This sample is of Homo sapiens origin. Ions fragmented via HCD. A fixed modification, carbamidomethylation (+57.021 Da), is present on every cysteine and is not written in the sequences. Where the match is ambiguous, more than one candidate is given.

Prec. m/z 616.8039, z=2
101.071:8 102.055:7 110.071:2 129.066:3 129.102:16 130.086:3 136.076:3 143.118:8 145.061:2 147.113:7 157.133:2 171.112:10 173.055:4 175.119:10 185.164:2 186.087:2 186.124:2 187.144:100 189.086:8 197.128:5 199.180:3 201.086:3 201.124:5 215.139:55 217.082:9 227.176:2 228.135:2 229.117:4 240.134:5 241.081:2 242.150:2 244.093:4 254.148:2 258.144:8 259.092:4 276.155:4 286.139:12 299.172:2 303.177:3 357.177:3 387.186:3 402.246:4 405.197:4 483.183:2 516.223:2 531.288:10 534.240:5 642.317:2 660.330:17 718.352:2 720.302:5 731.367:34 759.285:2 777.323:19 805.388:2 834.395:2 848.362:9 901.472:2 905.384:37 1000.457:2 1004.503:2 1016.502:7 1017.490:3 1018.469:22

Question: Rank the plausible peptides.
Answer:
* TLLGAGGEEEEK: secure

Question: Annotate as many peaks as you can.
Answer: 187.14 a2; 215.14 b2; 905.38 y9; 1018.47 y10; 777.32 y7; 129.10 y1-H2O; 171.11 int LG; 848.36 y8; 101.07 int GA-CO; 258.14 y2-H2O; 143.12 int LG-CO; 102.06 imm(E); 147.11 y1; 720.30 y6; 534.24 y4; 197.13 b2-H2O; 276.16 y2; 244.09 int GGE; 405.20 y3; 259.09 int EE; 199.18 int LL-CO; 387.19 y3-H2O; 130.09 y1-NH3; 129.07 int GA; 186.09 int GAG; 242.15 int LGA; 241.08 int EE-H2O; 227.18 int LL; 299.17 int LGAG; 1000.46 y10-H2O

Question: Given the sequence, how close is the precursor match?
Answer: 0.0 ppm, based on a calculated m/z of 616.8039.

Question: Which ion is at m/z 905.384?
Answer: It is y9 at m/z 905.384: the last 9 residues (GAGGEEEEK), charge 1+.

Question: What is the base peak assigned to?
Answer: That's a2 at m/z 187.144, in other words the first 2 residues (TL), charge 1+, minus CO.

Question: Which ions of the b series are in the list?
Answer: b2.